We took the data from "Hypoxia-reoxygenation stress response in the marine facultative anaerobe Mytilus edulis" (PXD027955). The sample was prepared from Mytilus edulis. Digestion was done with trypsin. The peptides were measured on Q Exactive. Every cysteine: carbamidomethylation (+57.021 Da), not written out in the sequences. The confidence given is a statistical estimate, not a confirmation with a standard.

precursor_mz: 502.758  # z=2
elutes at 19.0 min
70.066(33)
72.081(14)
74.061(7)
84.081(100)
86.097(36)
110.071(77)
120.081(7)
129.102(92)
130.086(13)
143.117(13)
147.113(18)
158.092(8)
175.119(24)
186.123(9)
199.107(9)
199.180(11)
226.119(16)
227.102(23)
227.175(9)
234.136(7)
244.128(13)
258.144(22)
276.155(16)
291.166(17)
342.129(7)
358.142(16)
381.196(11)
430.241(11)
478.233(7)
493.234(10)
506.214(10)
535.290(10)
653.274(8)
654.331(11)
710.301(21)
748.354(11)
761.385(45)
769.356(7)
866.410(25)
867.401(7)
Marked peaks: y1 +K = 147.113; y3 +SG = 291.166; y5 +MI = 535.290; y7 +PE = 761.385; y7 2+ = 381.196; b2 +KD = 244.128; y1-H2O = 129.102; y1-NH3 = 130.086; y2-H2O = 186.123; b2-H2O = 226.119; b2-NH3 = 227.102; int. ISG = 258.144; int. DPE = 342.129; int. PEM = 358.142; immonium P = 70.066; immonium K-NH3 = 84.081; immonium L/I = 86.097
Putative peptide: KDPEMISGK (99%)
Intensity explained: 59%
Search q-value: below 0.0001
Organism: Mytilus edulis